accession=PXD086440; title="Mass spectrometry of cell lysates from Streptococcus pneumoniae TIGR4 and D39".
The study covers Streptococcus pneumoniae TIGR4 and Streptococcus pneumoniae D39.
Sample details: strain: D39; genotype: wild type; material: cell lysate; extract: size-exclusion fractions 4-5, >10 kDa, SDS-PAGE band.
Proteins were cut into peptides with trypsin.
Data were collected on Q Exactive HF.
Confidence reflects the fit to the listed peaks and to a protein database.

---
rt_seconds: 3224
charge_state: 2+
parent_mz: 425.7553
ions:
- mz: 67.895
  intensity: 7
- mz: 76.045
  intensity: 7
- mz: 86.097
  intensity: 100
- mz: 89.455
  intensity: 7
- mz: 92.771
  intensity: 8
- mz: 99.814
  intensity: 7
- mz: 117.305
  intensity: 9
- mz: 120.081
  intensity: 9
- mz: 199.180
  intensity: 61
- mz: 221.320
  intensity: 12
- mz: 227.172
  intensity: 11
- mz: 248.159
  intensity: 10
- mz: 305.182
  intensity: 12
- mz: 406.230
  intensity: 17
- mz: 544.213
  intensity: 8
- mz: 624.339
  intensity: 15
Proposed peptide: LLAFTGTK (0.70) or ILAFTGTK (0.30)
Measured neutral mass: 849.496 Da
Annotation, assuming the first: 86.097 immonium L/I, 120.081 immonium F, 199.180 a2, 227.172 b2, 248.159 y2, 305.182 y3, 406.230 y4, 624.339 y6